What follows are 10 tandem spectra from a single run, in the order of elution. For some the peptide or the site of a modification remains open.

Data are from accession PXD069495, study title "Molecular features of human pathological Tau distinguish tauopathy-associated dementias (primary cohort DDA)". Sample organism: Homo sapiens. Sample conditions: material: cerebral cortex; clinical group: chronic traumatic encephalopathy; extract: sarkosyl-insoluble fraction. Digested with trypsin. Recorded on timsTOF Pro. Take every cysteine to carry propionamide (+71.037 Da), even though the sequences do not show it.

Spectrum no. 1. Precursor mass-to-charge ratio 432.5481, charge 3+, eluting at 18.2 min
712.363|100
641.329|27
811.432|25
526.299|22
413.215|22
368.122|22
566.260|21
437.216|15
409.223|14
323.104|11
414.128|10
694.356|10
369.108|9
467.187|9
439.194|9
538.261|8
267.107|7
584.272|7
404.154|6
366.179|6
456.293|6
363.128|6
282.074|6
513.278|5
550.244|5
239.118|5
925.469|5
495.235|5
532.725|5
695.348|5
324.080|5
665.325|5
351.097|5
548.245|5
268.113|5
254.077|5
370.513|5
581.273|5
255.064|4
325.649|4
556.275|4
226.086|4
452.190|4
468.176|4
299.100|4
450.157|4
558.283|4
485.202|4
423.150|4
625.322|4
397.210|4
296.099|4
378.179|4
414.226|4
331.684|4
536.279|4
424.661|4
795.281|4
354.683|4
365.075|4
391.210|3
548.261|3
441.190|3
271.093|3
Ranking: {"VS(-h2o)SDNVADLHEK": "doubtful, 30%", "VSS(-h2o)DNVADLHEK": "doubtful, 30%", "VSSD(-h2o)NVADLHEK": "doubtful, 25%"}
Peak identities under the best match:
267.107  int. HE
366.179  int. DLH
397.210  y7-H2O++
413.215  y3
437.216  int. ADLH
467.187  b5-H2O
468.176  b5-NH3
485.202  b5
526.299  y4
556.275  a6
566.260  b6-H2O
584.272  b6
641.329  y5
694.356  y6-H2O
712.363  y6
811.432  y7
925.469  y8

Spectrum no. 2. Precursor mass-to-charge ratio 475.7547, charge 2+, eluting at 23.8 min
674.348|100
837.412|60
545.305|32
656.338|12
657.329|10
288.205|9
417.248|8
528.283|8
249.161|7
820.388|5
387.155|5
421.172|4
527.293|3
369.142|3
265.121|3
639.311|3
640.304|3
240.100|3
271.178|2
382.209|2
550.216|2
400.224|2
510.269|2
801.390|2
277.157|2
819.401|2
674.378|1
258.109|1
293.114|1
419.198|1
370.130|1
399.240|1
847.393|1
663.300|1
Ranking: {"LYEQEIR": "confident, 99%"}
Elemental formula: C42H67N11O14
Matched intensity: 91%
Cleavages seen: 5 of 6
Termini: one end was not made by the enzyme
Peak identities:
240.100  int. EQ-H2O
249.161  a2
258.109  int. EQ
265.121  int. YE-CO
271.178  y2-NH3
277.157  b2
288.205  y2
293.114  int. YE
369.142  int. EQE-H2O
387.155  int. EQE
399.240  y3-H2O
400.224  y3-NH3
417.248  y3
421.172  int. YEQ
527.293  y4-H2O
528.283  y4-NH3
545.305  y4
550.216  int. YEQE
656.338  y5-H2O
663.300  b5
674.348  y5
819.401  y6-H2O
820.388  y6-NH3
837.412  y6

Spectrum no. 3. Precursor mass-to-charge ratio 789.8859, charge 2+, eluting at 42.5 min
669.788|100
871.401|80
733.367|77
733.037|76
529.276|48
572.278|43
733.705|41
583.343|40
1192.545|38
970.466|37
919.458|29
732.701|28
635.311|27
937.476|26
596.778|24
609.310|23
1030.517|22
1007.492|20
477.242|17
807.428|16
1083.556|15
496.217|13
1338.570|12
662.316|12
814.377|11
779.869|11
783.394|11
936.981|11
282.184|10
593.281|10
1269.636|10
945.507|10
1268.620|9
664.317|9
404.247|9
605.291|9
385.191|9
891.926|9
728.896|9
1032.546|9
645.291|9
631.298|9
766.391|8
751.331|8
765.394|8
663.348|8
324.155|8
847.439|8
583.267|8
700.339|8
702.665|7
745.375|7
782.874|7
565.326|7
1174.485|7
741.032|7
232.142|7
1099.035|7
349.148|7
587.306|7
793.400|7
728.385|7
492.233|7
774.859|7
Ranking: {"FYGQLVGNQPQN(deam)GR": "fairly confident, 90%"}
Elemental formula: C69H103N21O22
Matched intensity: 23%
Cleavages seen: 8 of 13
Peak identities:
232.142  y2
349.148  int. YGQ
496.217  b4
572.278  y5
609.310  b5
700.339  y6
765.394  b7
814.377  y7
871.401  y8
970.466  y9
1007.492  b9
1083.556  y10
1268.620  y12

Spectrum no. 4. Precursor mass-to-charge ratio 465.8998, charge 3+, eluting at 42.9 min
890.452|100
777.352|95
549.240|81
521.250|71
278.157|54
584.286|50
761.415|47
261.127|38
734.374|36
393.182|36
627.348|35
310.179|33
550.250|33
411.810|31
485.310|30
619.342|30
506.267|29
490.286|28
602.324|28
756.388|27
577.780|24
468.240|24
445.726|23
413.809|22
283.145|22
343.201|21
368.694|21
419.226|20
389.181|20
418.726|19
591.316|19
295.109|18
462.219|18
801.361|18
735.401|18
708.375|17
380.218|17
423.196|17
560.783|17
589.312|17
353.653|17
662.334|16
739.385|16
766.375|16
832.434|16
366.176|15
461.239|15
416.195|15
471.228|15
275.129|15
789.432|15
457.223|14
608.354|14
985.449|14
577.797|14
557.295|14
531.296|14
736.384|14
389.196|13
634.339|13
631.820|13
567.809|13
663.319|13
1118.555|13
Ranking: {"(pyro)-EGKDHLDLLDMK": "tentative, 45%"}
Peak identities:
261.127  y2-NH3
275.129  b5++
278.157  y2
310.179  y5++
366.176  int. DHL
389.181  b7++
393.182  y3
445.726  b8++
506.267  y4
521.250  a5
549.240  b5
602.324  y5-NH3
619.342  y5
662.334  b6
734.374  y6
777.352  b7
890.452  b8
1118.555  b10

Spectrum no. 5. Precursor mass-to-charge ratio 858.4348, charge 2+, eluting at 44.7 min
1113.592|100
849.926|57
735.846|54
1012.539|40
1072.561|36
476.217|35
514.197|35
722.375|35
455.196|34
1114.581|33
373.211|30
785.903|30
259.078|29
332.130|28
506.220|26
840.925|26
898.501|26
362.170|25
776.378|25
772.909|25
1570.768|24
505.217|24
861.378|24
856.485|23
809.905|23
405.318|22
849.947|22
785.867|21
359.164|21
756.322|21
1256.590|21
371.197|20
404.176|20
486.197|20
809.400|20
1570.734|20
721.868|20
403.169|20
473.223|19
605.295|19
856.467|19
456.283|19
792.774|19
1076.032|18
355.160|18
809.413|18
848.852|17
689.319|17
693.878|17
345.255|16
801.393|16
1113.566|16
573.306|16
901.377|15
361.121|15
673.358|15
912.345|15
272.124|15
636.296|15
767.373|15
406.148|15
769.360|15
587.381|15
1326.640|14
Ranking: {"VN(deam)GTMVTNSSHLEVVK": "leaning, 75%"}
Peak identities:
272.124  b3
345.255  y3
355.160  b4-H2O
456.283  y4-H2O
486.197  b5-H2O
587.381  y5
735.846  b14++
776.378  b15-H2O++
849.926  parent-NH3++
898.501  y8
1012.539  y9
1113.592  y10

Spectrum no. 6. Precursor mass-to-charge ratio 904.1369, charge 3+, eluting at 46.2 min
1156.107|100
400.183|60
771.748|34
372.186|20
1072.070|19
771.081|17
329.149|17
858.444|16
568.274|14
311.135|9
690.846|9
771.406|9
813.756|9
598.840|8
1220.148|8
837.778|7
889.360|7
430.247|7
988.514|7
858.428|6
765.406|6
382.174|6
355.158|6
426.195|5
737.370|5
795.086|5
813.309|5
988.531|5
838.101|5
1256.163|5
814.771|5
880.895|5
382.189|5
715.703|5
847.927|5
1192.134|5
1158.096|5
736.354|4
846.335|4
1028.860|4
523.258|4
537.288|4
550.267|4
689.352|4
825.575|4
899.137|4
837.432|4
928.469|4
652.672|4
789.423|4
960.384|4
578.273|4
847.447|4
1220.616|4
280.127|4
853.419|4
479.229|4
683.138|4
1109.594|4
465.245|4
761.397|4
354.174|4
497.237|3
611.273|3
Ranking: {"EAAGAPAPAPLAGQKPPADAAPGGGSGALSR": "fairly confident, 90%"}
Elemental formula: C116H188N36O39
Matched intensity: 54%
Cleavages seen: 11 of 30
Peak identities:
311.135  b4-H2O
329.149  b4
372.186  a5
382.174  b5-H2O
400.183  b5
465.245  y11++
479.229  b6-H2O
497.237  b6
550.267  b7-H2O
568.274  b7
690.846  y16++
736.354  b9
761.397  y9
789.423  b18-H2O++
847.447  y19++
858.444  y10
1072.070  y24++
1156.107  y26++
1220.148  y28++

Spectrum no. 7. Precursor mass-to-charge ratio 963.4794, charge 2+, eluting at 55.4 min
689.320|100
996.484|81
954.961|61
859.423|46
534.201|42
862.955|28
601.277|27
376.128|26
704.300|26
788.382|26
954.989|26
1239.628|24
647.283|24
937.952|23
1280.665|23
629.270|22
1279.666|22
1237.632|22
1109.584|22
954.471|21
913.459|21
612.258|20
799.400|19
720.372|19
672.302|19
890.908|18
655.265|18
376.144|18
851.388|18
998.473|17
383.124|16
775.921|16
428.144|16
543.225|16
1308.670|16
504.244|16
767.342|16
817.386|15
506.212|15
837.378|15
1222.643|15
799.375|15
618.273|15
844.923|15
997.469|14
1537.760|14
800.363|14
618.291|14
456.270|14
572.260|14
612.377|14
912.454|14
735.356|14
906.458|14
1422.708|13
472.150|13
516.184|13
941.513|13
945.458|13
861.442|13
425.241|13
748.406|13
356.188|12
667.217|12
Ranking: {"NSCGTIGLIHAVANNQDK": "confident, 99%"}
Elemental formula: C79H132N26O28S
Matched intensity: 59%
Cleavages seen: 13 of 17
Termini: one end was not made by the enzyme
Peak identities:
376.128  b3
504.244  y4
516.184  b5-H2O
534.201  b5
618.291  y5
629.270  b6-H2O
647.283  b6
672.302  y6-NH3
689.320  y6
704.300  b7
775.921  y15++
788.382  y7
799.375  b8-H2O
800.363  b8-NH3
817.386  b8
859.423  y8
862.955  y16++
906.458  y17++
912.454  b9-H2O
913.459  b9-NH3
954.471  parent-H2O++
954.961  parent-NH3++
996.484  y9
1109.584  y10
1222.643  y11
1237.632  b12
1279.666  y12
1280.665  y12 iso1
1308.670  b13
1422.708  b14

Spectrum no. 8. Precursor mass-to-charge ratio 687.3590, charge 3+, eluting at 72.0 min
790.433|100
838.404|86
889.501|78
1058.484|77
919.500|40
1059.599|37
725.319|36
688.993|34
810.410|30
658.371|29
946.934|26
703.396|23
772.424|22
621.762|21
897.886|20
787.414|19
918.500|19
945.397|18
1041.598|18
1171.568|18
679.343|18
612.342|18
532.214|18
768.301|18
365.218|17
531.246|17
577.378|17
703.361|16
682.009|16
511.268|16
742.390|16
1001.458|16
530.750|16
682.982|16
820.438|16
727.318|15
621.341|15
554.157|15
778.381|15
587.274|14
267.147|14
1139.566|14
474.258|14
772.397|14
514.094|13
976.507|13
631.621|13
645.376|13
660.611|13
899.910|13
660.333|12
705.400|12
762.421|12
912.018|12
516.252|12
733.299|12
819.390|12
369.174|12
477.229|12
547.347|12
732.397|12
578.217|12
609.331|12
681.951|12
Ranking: {"GSHITGGDIYGIVSENSLIK": "fairly confident, 90%"}
Elemental formula: C90H146N24O31
Matched intensity: 41%
Cleavages seen: 7 of 19
Termini: one end was not made by the enzyme
Peak identities:
679.343  b14++
703.396  y6
725.319  b8
772.424  y7-H2O
790.433  y7
810.410  a9
838.404  b9
889.501  y8
1001.458  b10
1041.598  y10-H2O
1058.484  b11
1059.599  y10
1171.568  b12

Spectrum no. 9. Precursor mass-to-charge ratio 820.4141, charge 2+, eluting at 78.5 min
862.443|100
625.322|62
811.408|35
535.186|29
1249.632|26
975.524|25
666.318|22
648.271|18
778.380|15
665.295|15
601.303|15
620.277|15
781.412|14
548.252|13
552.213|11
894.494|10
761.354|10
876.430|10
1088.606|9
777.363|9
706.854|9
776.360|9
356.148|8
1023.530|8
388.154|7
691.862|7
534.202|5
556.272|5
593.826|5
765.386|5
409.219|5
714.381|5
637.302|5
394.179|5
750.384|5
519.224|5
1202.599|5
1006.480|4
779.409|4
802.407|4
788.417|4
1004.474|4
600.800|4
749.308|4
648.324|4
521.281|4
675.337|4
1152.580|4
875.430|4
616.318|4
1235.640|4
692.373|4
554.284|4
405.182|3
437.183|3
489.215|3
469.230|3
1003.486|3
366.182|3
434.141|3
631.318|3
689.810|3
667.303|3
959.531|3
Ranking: {"QEFM(ox)ILPVGAESFR": "confident, 99%"}
Elemental formula: C74H114N18O22S
Matched intensity: 52%
Cleavages seen: 8 of 13
Termini: one end was not made by the enzyme
Peak identities:
388.154  b3-NH3
405.182  b3
409.219  y3
521.281  int. FM(ox)IL
534.202  b4-H2O
535.186  b4-NH3
552.213  b4
637.302  a5
648.271  b5-NH3
665.295  b5
666.318  y6
691.862  y12++
714.381  b6-CH4SO
750.384  a6
761.354  b6-NH3
765.386  y7
778.380  b6
811.408  parent-H2O++
862.443  y8
875.430  b7
975.524  y9
1088.606  y10
1235.640  y11

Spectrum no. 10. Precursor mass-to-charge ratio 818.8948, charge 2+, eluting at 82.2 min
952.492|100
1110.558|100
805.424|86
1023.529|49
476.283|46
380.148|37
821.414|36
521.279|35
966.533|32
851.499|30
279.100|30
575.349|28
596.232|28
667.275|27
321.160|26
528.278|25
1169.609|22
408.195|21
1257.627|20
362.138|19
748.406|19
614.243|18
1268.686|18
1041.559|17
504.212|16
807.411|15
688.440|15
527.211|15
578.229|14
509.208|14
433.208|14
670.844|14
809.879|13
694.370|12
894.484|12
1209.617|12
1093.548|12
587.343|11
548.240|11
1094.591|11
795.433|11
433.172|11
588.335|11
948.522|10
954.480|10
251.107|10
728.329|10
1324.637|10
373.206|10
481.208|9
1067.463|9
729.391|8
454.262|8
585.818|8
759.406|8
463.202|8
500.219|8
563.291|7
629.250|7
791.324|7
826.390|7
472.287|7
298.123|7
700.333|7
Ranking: {"YDTFSAFGNILSCK": "confident, 99%"}
Elemental formula: C74H109N17O23S
Matched intensity: 54%
Cleavages seen: 10 of 13
Termini: one end was not made by the enzyme
Peak identities:
251.107  a2
279.100  b2
321.160  y2
362.138  b3-H2O
380.148  b3
408.195  y3
509.208  b4-H2O
521.279  y4
527.211  b4
596.232  b5-H2O
614.243  b5
667.275  b6-H2O
670.844  y12-H2O++
748.406  y6
805.424  y7
809.879  parent-H2O++
952.492  y8
1023.529  y9
1093.548  y10-NH3
1110.558  y10
1257.627  y11